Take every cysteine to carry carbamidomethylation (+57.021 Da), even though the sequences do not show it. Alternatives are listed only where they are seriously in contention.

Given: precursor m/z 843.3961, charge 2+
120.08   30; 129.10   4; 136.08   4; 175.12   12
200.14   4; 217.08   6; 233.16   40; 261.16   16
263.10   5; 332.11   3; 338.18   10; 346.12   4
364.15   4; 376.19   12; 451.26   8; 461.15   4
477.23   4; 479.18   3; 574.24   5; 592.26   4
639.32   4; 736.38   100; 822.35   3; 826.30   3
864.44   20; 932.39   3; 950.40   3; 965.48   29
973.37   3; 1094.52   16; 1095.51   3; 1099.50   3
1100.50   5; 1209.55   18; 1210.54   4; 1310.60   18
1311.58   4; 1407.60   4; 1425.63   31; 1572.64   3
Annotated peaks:
y6	736.38
a2	233.16
y12	1425.63
immonium F	120.08
y8	965.48
y7	864.44
y11	1310.60
y10	1209.55
y9	1094.52
b2	261.16
y1	175.12
b3	376.19
y2	338.18
y3	451.26
internal DT	217.08
b5-H2O	574.24
internal FD	263.10
b4	477.23
internal TDE	346.12
b5	592.26
y5	639.32
internal DTDE	461.15
immonium Y	136.08
b8-H2O	932.39
internal FDTD	479.18
internal DTD	332.11
b7	822.35
b8	950.40
Assignment: LFDTDETQPGMIYR (confidence 0.99)
Modified residues: none
Elemental formula: C74H112N18O25S
Monoisotopic mass: 1684.7767 Da
Share of listed intensity explained: 90%
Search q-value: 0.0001
Species: Marchantia polymorpha
Measured neutral mass: 1684.778 Da
Stretches of unproven order: L1-F2, G10-M11

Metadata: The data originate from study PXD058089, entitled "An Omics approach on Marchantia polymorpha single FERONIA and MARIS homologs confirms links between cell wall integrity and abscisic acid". In terms of species, the sample is from Marchantia polymorpha. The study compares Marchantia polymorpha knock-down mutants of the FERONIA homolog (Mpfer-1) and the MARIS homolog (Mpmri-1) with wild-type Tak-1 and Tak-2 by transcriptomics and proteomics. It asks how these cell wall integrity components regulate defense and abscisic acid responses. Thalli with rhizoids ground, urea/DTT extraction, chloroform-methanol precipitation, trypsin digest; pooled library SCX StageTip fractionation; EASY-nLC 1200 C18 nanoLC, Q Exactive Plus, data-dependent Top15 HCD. Recorded for this sample: run type: fraction series; material: thallus with rhizoids; pooled conditions: Tak-1, Tak-2, Mpfer-1, Mpmri-1; extract: strong cation exchange fractionation; fraction: SCX fraction 6. The proteins were cleaved with trypsin. Recorded with HCD fragmentation (instrument: Q Exactive Plus).